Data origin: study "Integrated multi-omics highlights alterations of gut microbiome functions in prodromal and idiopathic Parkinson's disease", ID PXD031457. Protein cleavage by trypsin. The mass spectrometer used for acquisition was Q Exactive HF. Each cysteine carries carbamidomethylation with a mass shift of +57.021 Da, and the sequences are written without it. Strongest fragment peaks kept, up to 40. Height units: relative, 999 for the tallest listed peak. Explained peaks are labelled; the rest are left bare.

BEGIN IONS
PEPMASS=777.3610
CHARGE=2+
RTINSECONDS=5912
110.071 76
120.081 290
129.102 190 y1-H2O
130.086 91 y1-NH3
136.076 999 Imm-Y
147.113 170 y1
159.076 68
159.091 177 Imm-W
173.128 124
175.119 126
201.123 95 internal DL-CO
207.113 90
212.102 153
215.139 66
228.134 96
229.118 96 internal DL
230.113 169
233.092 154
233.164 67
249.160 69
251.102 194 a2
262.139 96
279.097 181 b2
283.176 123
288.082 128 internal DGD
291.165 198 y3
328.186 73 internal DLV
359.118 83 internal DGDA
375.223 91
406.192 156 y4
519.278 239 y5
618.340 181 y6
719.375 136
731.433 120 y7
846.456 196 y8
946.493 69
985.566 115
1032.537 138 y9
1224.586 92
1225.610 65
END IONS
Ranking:
1) YDGDAWDLVLDGSK (99%)
Mods: none | Intensity explained: 61% | Cleavages seen: 9 of 13 | Neutral mass: 1552.707 Da